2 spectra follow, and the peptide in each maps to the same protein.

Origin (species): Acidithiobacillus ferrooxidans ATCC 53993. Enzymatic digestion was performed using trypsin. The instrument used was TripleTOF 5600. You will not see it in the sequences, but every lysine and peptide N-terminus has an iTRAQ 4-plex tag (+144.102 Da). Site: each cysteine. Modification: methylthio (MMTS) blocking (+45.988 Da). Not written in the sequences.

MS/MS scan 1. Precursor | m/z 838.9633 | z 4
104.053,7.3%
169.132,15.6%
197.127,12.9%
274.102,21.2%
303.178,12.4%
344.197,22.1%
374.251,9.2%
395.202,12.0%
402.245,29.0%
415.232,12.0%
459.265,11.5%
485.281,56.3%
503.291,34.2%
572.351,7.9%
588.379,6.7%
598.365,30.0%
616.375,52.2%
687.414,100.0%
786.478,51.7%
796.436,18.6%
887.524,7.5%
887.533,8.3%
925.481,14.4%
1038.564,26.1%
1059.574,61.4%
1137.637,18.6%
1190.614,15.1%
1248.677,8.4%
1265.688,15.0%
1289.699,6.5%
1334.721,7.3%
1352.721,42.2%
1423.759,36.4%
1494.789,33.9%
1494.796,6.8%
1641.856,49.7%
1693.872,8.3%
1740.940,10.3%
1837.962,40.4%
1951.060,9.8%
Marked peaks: y3 +GYR 395.20, y5 +KE 796.44, y6 +E 925.48, y7 +L 1038.56, y8 +V 1137.64, y9 +Q 1265.69, y10 +S 1352.72, y11 +A 1423.76, y12 +A 1494.80, y13 +F 1641.86, y14 +V 1740.94, y16 +LP 1951.06, b2 +GT 303.18, b3 +V 402.25, b4 +T 503.29, b5 +L 616.38, b6 +A 687.41, b7 +V 786.48, b8 +T 887.53, b10 +GD 1059.57, b11 +M 1190.61, y9-NH3 1248.68, y10-H2O 1334.72, b4-H2O 485.28, b5-H2O 598.37, a3 374.25, a5 588.38, int(PV-CO) 169.13, int(PV) 197.13, int(TGD) 274.10, int(MVL) 344.20, int(PVFA) 415.23, int(KEG) 459.27, M immonium 104.05
Likeliest peptide: GTVTLAVTGDMVLLPVFAASQVLEKEGYR, confident, 99%

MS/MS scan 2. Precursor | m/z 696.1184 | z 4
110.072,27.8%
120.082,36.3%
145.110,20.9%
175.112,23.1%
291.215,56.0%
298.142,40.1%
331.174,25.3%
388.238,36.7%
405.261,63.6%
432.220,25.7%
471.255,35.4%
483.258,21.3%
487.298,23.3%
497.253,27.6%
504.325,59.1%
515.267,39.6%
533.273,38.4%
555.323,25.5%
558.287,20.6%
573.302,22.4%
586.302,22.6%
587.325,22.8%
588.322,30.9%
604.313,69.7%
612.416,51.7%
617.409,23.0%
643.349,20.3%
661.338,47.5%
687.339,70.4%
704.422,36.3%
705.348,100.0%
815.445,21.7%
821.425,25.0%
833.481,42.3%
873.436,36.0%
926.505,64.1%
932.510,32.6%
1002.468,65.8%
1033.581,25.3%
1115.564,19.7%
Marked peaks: y1 +K 291.22, y2 +N 405.26, y3 +V 504.33, y4 +I 617.41, y6 +ES 833.48, y8 +TV 1033.58, b2 +GE 331.17, b3 +T 432.22, b4 +T 533.27, b5 +A 604.31, b6 +T 705.35, b8 +PA 873.44, b9 +E 1002.47, b10 +L 1115.56, y2-NH3 388.24, y3-NH3 487.30, b4-H2O 515.27, b5-H2O 586.30, b6-H2O 687.34, F immonium 120.08, whole tag 145.11
Likeliest peptide: GETTATPAELMAFNGITVESIVNK, confident, 99%

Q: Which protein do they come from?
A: Phosphoketolase (DN052_07850, A0A2W1K3I8).

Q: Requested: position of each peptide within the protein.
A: GTVTLAVTGDMVLLPVFAASQVLEKEGYR (605-633), GETTATPAELMAFNGITVESIVNK (709-732).

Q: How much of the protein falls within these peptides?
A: That is 53 of 739 residues, so 7%.